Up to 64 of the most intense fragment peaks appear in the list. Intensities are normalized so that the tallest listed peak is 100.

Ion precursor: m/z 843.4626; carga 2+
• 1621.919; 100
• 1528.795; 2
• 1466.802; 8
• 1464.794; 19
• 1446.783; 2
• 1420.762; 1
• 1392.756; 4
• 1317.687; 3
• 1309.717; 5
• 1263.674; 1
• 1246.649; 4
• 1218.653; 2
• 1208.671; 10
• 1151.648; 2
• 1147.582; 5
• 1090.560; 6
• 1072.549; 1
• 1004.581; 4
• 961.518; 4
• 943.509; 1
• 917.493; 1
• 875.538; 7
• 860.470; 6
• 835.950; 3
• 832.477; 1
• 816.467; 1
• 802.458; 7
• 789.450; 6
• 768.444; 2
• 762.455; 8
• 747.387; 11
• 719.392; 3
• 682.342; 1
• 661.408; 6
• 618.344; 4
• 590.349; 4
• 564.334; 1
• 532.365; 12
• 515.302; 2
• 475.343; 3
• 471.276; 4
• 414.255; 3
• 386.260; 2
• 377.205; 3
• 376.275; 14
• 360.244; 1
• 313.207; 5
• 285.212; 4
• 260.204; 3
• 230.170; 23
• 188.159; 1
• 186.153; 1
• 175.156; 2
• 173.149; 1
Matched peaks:
m/z 376.275: y1 +K[TMT6plex]
m/z 475.343: y2 +V
m/z 532.365: y3 +G
m/z 661.408: y4 +E
m/z 762.455: y5 +T
m/z 875.538: y6 +L
m/z 1004.581: y7 +E
m/z 1151.648: y8 +F
m/z 1208.671: y9 +G
m/z 1309.717: y10 +T
m/z 377.205: b1 +[TMT6plex]-M[Oxidation]
m/z 682.342: b4 +TGF
m/z 414.255: b2-64
m/z 471.276: b3-64
m/z 618.344: b4-64
m/z 747.387: b5-64
m/z 860.470: b6-64
m/z 961.518: b7-64
m/z 1090.560: b8-64
m/z 1147.582: b9-64
m/z 1246.649: b10-64
m/z 230.170: cleaved tag
Possible sequences:
1. [TMT6plex]-M[Oxidation]TGFELTEGVK[TMT6plex] (confidence 0.99)
Modified residues: a TMT 6/10/11-plex tag on the N-terminus, oxidation on M1 and a TMT 6/10/11-plex tag on K11 | Monoisotopic mass: 1684.9112 Da | Precursor mass error: -0.3 ppm | Bonds covered: 10 of 10 | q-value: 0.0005 | Protein's organism: Homo sapiens | Measured neutral mass: 1684.911 Da | Order not fixed by the main ion series: none

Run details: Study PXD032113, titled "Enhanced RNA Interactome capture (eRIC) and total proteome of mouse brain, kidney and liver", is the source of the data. The sample is from Mus musculus. Recorded for this sample: strain: C57BL/6J; genotype: wild type. Proteins were digested with trypsin. Recorded on Orbitrap Fusion Lumos.